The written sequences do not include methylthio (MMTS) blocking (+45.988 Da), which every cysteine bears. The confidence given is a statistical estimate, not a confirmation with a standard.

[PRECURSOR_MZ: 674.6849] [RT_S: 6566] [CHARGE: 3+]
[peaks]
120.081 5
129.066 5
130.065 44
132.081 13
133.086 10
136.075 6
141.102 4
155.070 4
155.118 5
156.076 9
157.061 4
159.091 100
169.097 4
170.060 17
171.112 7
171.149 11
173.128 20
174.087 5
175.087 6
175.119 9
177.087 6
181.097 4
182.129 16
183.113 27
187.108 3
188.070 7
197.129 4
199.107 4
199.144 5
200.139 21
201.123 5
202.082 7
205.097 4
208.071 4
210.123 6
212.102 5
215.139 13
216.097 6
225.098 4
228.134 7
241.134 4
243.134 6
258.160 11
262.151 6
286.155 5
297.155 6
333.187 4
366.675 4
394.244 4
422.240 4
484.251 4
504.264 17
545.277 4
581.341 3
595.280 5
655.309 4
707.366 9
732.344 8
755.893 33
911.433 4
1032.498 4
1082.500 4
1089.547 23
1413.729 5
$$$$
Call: ELAPTPPNLPFIHFDASR (confidence 0.99)
PTMs: none; Monoisotopic mass: 2021.0371 Da; Backbone bonds with an ion: 9 of 17; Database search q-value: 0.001; Observed mass: 2021.033 Da
Fragment annotation: 120.08 = imm(F); 175.12 = y1; 215.14 = a2; 216.10 = y4-NH3++; 243.13 = b2; 262.15 = y2; 333.19 = y3; 366.68 = y6++; 422.24 = internal-PPNL; 545.28 = y9++; 595.28 = y5; 707.37 = y12++; 732.34 = y6; 755.89 = y13++; 1089.55 = y9; 1413.73 = y12

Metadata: The sample was obtained from Marchantia polymorpha. The digest was prepared with trypsin. The instrument was Orbitrap Exploris 480, and the fragmentation method was HCD.